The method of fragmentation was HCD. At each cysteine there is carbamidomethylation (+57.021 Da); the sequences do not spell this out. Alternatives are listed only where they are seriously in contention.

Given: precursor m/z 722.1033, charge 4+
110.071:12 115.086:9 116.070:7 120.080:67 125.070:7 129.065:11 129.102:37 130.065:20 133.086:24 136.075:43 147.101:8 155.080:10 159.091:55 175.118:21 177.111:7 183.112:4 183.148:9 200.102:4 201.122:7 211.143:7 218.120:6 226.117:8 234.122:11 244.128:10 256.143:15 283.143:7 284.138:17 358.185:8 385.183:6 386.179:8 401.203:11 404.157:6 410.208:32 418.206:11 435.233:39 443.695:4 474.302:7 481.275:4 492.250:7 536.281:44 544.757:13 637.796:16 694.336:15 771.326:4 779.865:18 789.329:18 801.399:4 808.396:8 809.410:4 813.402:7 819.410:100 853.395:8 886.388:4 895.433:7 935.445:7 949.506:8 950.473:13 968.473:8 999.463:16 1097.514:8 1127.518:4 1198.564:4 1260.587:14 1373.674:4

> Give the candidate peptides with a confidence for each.
AGAWCKDPLQAADKIYFMPWTPYR
Assignment confidence: confident, 99%

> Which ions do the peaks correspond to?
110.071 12 n/a
115.086 9 n/a
116.070 7 n/a
120.080 67 F immonium
125.070 7 n/a
129.065 11 b2
129.102 37 n/a
130.065 20 n/a
133.086 24 n/a
136.075 43 Y immonium
147.101 8 n/a
155.080 10 n/a
159.091 55 W immonium
175.118 21 y1
177.111 7 n/a
183.112 4 n/a
183.148 9 internal PL-CO
200.102 4 b3
201.122 7 n/a
211.143 7 internal PL
218.120 6 y3++
226.117 8 n/a
234.122 11 n/a
244.128 10 internal KD
256.143 15 internal PW-CO
283.143 7 n/a
284.138 17 internal PW
358.185 8 a4
385.183 6 internal PWT
386.179 8 b4
401.203 11 y6-H2O++
404.157 6 internal CKD
410.208 32 y6++
418.206 11 y3-NH3
435.233 39 y3
443.695 4 b8++
474.302 7 n/a
481.275 4 internal PLQAA
492.250 7 n/a
536.281 44 y4
544.757 13 n/a
637.796 16 n/a
694.336 15 n/a
771.326 4 b7-H2O
779.865 18 n/a
789.329 18 b7
801.399 4 y6-H2O
808.396 8 n/a
809.410 4 n/a
813.402 7 b15++
819.410 100 y6
853.395 8 n/a
886.388 4 b8
895.433 7 n/a
935.445 7 y15-NH3++
949.506 8 n/a
950.473 13 n/a
968.473 8 b17++
999.463 16 b9
1097.514 8 y8
1127.518 4 b10
1198.564 4 b11
1260.587 14 y9
1373.674 4 y10

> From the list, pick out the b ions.
b2, b3, b4, b7, b8, b9, b10, b11, b15 and b17.

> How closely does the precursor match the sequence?
Calc. m/z 722.1030, error +0.4 ppm.

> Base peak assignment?
The peak at m/z 819.410 comes from y6, that is, the last 6 residues (PWTPYR), charge 1+.